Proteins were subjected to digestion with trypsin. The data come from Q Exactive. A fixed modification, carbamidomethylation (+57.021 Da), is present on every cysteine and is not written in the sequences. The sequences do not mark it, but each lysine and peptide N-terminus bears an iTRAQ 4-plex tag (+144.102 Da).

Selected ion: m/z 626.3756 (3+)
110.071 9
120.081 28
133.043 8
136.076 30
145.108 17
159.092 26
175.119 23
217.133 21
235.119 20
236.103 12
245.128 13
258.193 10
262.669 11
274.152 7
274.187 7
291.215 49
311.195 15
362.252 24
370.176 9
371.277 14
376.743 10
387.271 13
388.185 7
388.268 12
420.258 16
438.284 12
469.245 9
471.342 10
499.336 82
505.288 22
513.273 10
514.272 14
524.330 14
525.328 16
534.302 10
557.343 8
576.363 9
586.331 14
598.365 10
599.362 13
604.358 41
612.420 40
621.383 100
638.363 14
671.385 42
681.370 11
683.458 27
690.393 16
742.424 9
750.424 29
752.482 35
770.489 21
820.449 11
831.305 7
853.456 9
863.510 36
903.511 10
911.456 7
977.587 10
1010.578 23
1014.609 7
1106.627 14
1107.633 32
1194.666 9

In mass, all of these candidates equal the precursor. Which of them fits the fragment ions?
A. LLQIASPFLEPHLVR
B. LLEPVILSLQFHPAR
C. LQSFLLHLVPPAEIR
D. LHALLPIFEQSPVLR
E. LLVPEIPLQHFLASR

It is A, LLQIASPFLEPHLVR.

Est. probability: 0.99
Identified fragments: [(110.071, "imm H"), (120.081, "imm F"), (145.108, "intact tag"), (175.119, "y1"), (217.133, "internal-PF-CO"), (235.119, "internal-PH"), (245.128, "internal-PF"), (258.193, "b1"), (262.669, "y4++"), (274.187, "y2"), (311.195, "y5++"), (371.277, "b2"), (387.271, "y3"), (471.342, "a3"), (499.336, "b3"), (524.330, "y4"), (604.358, "y5-NH3"), (612.420, "b4"), (621.383, "y5"), (683.458, "b5"), (750.424, "y6"), (752.482, "b6-H2O"), (770.489, "b6"), (863.510, "y7"), (1010.578, "y8"), (1014.609, "b8"), (1107.633, "y9"), (1194.666, "y10")]